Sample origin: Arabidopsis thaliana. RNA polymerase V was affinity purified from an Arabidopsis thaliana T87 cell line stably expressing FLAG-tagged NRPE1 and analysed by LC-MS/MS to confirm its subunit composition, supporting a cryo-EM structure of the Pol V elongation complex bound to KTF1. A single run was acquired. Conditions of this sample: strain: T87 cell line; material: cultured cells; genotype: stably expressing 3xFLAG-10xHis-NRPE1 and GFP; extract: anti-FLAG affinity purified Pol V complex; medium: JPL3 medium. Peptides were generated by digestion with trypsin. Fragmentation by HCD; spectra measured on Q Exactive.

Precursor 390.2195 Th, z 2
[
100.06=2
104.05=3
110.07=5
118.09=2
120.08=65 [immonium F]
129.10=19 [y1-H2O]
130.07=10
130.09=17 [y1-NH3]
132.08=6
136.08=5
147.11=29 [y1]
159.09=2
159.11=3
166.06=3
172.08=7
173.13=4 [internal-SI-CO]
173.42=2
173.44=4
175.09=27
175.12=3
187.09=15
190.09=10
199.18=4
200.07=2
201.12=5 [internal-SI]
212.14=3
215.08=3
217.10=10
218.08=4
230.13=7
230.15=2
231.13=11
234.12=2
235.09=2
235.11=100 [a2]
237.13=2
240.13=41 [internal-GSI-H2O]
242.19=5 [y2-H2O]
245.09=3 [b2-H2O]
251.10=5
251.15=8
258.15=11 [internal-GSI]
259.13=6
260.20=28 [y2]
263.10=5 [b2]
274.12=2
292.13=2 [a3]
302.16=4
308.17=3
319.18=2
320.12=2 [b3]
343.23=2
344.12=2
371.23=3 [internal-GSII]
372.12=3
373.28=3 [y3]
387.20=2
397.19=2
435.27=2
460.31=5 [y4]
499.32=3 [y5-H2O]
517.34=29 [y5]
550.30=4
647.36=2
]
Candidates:
* DFGSIIK	confident
Mods: none; Chemical formula: C36H58N8O11; Monoisotopic mass: 778.4225 Da; Error: +2.5 ppm; Explained intensity: 64%; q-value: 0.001; Measured neutral mass: 778.424 Da